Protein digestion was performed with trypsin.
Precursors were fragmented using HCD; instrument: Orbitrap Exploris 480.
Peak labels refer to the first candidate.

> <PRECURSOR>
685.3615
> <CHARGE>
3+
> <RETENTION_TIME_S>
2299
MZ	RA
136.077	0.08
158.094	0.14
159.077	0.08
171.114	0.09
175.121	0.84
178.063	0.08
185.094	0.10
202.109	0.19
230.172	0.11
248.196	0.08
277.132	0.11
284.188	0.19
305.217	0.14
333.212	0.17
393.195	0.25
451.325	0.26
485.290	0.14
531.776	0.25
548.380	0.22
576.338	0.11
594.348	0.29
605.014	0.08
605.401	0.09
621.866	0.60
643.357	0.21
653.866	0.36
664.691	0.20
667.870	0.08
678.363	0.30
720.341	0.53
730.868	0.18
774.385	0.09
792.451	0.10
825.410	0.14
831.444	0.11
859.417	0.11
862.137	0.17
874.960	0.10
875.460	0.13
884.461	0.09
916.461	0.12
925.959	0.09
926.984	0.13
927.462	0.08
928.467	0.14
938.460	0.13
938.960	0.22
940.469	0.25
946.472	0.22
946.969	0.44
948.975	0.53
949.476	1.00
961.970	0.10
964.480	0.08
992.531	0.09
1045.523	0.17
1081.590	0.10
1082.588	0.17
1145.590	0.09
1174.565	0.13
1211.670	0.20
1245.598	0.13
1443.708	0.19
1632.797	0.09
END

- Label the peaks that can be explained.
  158.094 y1-NH3
175.121 y1
305.217 cleaved tag
393.195 y3
531.776 y9^2
576.338 b3-H2O
594.348 b3
667.870 b10^2
720.341 y6
730.868 y13^2
774.385 y14^2
792.451 b5
831.444 b13^2
859.417 y7-NH3
874.960 b14^2
875.460 b14^2 isotope
992.531 b7
1045.523 y9-NH3
1174.565 y10-NH3
1245.598 y11-NH3
1443.708 y13-NH3

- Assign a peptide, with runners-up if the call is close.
  1. (tmtpro)-TTSPTAESVRPTESMR (0.99)

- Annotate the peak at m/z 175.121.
  Identity of m/z 175.121: y1 - the last residue (R), charge 1+.

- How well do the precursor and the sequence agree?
  Referenced to the computed m/z of 685.3551, the error is +9.3 ppm.